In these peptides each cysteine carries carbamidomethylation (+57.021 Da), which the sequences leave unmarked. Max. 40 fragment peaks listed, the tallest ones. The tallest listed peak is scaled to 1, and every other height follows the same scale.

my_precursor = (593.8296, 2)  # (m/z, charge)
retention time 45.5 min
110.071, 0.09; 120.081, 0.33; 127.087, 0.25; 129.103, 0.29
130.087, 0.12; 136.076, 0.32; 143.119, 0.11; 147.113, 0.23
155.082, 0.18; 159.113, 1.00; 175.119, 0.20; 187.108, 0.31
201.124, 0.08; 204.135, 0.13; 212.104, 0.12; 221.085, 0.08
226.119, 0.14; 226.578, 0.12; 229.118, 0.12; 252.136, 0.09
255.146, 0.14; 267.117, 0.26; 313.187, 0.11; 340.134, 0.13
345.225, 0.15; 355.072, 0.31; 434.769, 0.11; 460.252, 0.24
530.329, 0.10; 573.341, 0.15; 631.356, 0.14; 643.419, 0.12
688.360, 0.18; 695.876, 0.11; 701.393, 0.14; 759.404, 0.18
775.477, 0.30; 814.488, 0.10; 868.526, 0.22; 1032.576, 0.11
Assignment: GPGAEPLTFLGK (prob. 90%)
Mods: none; Monoisotopic mass: 1185.6394 Da; Matched intensity: 33%; Bonds covered: 5 of 11; Observed mass: 1185.645 Da; Stretches of unproven order: G1-P2, A4-E5, P6-L10
Ion assignments:
110.071, 0.09 = ?; 120.081, 0.33 = imm(F); 127.087, 0.25 = a2; 129.103, 0.29 = y1-H2O
130.087, 0.12 = y1-NH3; 136.076, 0.32 = ?; 143.119, 0.11 = ?; 147.113, 0.23 = y1
155.082, 0.18 = b2; 159.113, 1.00 = ?; 175.119, 0.20 = ?; 187.108, 0.31 = y2-NH3
201.124, 0.08 = ?; 204.135, 0.13 = y2; 212.104, 0.12 = b3; 221.085, 0.08 = ?
226.119, 0.14 = internal PGA; 226.578, 0.12 = ?; 229.118, 0.12 = ?; 252.136, 0.09 = ?
255.146, 0.14 = ?; 267.117, 0.26 = ?; 313.187, 0.11 = ?; 340.134, 0.13 = ?
345.225, 0.15 = ?; 355.072, 0.31 = ?; 434.769, 0.11 = ?; 460.252, 0.24 = ?
530.329, 0.10 = ?; 573.341, 0.15 = ?; 631.356, 0.14 = ?; 643.419, 0.12 = ?
688.360, 0.18 = ?; 695.876, 0.11 = ?; 701.393, 0.14 = ?; 759.404, 0.18 = ?
775.477, 0.30 = y7; 814.488, 0.10 = ?; 868.526, 0.22 = ?; 1032.576, 0.11 = y10

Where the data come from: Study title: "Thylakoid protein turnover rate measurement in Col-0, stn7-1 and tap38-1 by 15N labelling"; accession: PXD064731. The sample originates from Arabidopsis thaliana. Proteins were proteolysed with trypsin. Data were collected with HCD fragmentation on Orbitrap Exploris 240.